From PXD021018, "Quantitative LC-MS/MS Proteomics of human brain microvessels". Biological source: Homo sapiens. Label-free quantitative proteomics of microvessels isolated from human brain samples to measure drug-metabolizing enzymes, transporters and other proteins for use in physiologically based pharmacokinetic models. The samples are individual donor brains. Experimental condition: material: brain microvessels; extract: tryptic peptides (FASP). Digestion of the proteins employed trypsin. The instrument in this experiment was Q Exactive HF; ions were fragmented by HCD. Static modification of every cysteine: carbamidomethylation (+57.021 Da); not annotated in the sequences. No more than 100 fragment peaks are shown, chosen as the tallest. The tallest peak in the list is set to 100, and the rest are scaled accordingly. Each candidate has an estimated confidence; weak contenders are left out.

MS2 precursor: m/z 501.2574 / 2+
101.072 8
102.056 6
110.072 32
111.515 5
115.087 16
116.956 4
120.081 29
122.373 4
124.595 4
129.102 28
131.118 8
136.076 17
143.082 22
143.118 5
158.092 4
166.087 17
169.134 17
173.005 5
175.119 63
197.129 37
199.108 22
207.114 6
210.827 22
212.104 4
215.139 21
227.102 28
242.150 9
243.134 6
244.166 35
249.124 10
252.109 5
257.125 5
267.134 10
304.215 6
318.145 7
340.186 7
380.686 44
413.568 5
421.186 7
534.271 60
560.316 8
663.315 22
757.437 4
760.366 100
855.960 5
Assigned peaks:
| m/z | ion |
|---|---|
| 175.119 | y1 +R |
| 421.186 | y3 +MD |
| 534.271 | y4 +I |
| 663.315 | y5 +E |
| 760.366 | y6 +P |
| 380.686 | y6++ |
| 143.082 | b2 +AA |
| 242.150 | b3 +V |
| 158.092 | y1-NH3 |
| 115.087 | a2 |
| 169.134 | int(VP-CO) |
| 197.129 | int(VP) |
| 199.108 | int(PE-CO) |
| 215.139 | int(EI-CO) |
| 227.102 | int(PE) |
| 243.134 | int(EI) |
| 340.186 | int(PEI) |
| 102.056 | imm E |
Candidate: AAVPEIMDR
Match confidence: 99%
Next best: none found
Formula: C42H72N12O14S | Calculated monoisotopic mass: 1000.5012 Da | Precursor error: -0.9 ppm | Matched intensity: 63% | Bonds covered: 6 of 8 | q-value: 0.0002 | Neutral mass: 1000.500 Da | Peptide ends: one end was not made by the enzyme